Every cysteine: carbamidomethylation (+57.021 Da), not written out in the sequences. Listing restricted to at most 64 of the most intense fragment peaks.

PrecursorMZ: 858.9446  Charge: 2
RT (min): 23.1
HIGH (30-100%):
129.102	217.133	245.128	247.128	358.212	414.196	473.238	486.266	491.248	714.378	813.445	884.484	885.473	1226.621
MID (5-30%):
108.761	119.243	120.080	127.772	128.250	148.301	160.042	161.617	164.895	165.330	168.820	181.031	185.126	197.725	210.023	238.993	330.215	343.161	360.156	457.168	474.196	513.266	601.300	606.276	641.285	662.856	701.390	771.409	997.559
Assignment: NSGKVDIVAINDPFID
Confidence: almost certain, 99%
Other contenders: none in contention
Modified residues: none
Calculated mass: 1715.8730 Da
Share of listed intensity explained: 67%
Protein match: Glyceraldehyde-3-phosphate dehydrogenase (GAPDH, P04406)
Taxon: Homo sapiens
Measured neutral mass: 1715.875 Da
Specificity: one end was not made by the enzyme
Residues whose order the peaks leave open: N1-V5, P13-F14, I15-D16
Ions assigned: 491.248: y4, 245.128: int. PF, 1226.621: b12, 217.133: int. PF-CO, 813.445: b8, 884.484: b9, 358.212: int. PFI, 414.196: int. AIND, 473.238: y4-H2O, 714.378: b7, 247.128: y2, 486.266: b5, 474.196: int. NDPF, 360.156: int. DPF, 997.559: b10, 606.276: y5, 120.080: immonium F, 601.300: b6, 343.161: int. IND, 185.126: int. AI

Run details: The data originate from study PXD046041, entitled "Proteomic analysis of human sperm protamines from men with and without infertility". Sample species: Homo sapiens. Experimental condition: material: sperm; extract: acid-extracted protamines, gel bands of protamine 1 and 2. The digesting enzyme was chymotrypsin. Acquisition instrument: Orbitrap Fusion Lumos.